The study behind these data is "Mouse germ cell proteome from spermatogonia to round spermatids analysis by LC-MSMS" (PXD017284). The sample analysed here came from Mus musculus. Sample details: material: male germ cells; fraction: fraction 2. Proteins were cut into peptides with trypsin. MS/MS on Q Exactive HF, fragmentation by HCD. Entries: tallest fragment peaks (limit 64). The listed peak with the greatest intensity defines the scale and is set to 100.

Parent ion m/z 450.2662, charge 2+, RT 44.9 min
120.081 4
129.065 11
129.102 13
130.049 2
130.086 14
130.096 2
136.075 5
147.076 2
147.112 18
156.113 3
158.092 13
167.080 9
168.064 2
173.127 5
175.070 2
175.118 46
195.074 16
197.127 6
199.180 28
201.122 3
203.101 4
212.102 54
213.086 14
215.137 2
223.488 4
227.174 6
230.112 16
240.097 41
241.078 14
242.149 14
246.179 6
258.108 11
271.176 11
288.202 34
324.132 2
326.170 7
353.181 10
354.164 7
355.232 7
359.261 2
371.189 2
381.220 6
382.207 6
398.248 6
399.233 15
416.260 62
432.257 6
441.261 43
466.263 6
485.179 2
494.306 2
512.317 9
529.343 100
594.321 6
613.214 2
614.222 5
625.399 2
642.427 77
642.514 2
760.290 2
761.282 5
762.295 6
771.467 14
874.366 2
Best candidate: QEILQLR
Estimated probability: 0.60
Other possibilities: QELLQLR 0.35
These differ only by I and L, which have the same mass.
Neutral mass: 898.518 Da
What each peak is (best match): y4 = 529.34, y5 = 642.43, y3 = 416.26, y1 = 175.12, precursor-H2O++ = 441.26, b2-H2O = 240.10, y2 = 288.20, internal-IL-CO = 199.18, a2 = 230.11, y3-NH3 = 399.23, b2-NH3 = 241.08, internal-LQ = 242.15, y6 = 771.47, y1-NH3 = 158.09, b2 = 258.11, y2-NH3 = 271.18, b3-H2O = 353.18, y4-NH3 = 512.32, b3-NH3 = 354.16, internal-ILQ = 355.23, y3-H2O = 398.25, b5-H2O = 594.32, b4-H2O = 466.26, internal-IL = 227.17, b3 = 371.19, y5-NH3 = 625.40